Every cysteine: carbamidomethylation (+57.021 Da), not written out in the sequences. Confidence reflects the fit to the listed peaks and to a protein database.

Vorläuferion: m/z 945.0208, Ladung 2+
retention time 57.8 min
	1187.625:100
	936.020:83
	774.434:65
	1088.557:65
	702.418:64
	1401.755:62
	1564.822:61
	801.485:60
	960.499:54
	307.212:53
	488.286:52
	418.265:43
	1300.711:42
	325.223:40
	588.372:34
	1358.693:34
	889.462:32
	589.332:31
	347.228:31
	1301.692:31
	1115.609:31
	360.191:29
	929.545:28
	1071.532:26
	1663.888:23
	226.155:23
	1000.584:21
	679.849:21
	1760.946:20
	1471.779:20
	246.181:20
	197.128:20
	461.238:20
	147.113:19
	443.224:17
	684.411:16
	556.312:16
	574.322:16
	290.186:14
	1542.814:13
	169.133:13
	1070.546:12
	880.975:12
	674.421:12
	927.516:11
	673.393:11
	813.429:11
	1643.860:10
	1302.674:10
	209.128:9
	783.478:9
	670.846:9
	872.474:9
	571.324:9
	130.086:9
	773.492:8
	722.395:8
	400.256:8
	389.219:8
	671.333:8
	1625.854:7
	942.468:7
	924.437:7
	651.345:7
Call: KPVYTIVQADGEGIATVK (0.99)
PTMs: none | Error: -1.9 ppm | Share of listed intensity explained: 92% | From protein: Uncharacterized protein (PBR_1468, D8DTI4) | Protein positions: 778-795 | Taxon: Segatella baroniae | Precursor neutral mass: 1888.027 Da
Peak annotations:
130.086: y1-NH3+
147.113: y1+
169.133: int(PV-CO)
197.128: int(PV)
209.128: b2-NH3+
226.155: b2+
246.181: y2+
307.212: b3-H2O+
325.223: b3+
347.228: y3+
360.191: int(PVY)
400.256: y4-H2O+
418.265: y4+
461.238: int(PVYT)
488.286: b4+
571.324: b5-H2O+
574.322: int(PVYTI)
588.372: y6+
589.332: b5+
651.345: b12++
670.846: b13-H2O++
671.333: b13-NH3++
673.393: int(PVYTIV)
674.421: a6+
679.849: b13++
684.411: b6-H2O+
702.418: b6+
773.492: a7+
774.434: y8+
783.478: b7-H2O+
801.485: b7+
813.429: b16-H2O++
880.975: y17++
889.462: y9+
929.545: b8+
936.020: prec-H2O++
960.499: y10+
1000.584: b9+
1070.546: y11-H2O+
1071.532: y11-NH3+
1088.557: y11+
1115.609: b10+
1187.625: y12+
1300.711: y13+
1358.693: b13+
1401.755: y14+
1471.779: b14+
1542.814: b15+
1564.822: y15+
1625.854: b16-H2O+
1643.860: b16+
1663.888: y16+
1760.946: y17+

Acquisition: Source organism: Segatella baroniae B14. Sample details: strain: B14; material: cells; medium: M2-B. Proteins were subjected to digestion with trypsin. Acquisition: HCD on Q Exactive HF.